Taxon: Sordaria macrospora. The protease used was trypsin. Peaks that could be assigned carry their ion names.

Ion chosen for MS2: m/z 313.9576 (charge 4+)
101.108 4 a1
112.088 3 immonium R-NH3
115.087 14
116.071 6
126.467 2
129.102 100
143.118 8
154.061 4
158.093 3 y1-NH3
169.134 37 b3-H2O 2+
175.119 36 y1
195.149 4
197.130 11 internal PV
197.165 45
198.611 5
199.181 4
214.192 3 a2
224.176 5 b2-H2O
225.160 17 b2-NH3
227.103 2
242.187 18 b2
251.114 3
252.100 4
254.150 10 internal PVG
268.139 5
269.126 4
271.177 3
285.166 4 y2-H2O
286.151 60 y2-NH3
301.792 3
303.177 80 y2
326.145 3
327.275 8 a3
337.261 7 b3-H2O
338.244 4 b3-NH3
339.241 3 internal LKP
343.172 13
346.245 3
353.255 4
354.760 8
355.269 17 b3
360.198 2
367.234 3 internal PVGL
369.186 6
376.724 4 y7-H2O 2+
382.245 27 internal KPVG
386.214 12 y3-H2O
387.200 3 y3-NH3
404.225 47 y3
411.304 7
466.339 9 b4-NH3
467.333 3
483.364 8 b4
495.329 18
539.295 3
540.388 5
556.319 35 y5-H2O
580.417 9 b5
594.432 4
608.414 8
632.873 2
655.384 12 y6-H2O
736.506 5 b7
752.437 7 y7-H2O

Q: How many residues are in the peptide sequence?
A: 11 residues in total.

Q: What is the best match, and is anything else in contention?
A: KILKPVGLTQR, probability 0.99

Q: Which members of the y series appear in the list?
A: y1, y2 and y3.